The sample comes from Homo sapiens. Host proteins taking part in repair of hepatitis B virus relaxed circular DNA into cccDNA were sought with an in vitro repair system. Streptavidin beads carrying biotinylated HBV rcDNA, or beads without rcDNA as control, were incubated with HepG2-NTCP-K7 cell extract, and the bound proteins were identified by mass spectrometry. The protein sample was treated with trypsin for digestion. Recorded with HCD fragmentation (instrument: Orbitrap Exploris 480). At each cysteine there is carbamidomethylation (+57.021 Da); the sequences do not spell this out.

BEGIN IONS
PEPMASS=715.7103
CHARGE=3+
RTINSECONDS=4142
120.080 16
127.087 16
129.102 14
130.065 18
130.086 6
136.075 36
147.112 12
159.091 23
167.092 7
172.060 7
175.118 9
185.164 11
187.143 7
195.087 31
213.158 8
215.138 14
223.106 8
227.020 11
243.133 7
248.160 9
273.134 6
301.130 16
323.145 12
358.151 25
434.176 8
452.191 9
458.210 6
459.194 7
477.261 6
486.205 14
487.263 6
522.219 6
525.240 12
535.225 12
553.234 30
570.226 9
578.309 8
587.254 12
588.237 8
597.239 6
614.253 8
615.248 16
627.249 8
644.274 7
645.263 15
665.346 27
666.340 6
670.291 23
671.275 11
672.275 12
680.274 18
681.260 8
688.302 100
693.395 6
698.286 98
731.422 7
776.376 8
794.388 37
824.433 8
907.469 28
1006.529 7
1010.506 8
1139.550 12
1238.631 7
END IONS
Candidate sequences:
1. LTGLHK(carb)MWEVLESTTQTK	medium
Measured neutral mass: 2144.109 Da
Assigned peaks:
ion	m/z
y1	147.11
y2	248.16
y4	477.26
y5	578.31
y6	665.35
y7	794.39
y8	907.47
y9	1006.53
b2	215.14
b6	693.40
b7	824.43
b8	1010.51
b9	1139.55
b10	1238.63
y1-H2O	129.10
y1-NH3	130.09
y7-H2O	776.38
a2	187.14
W immonium	159.09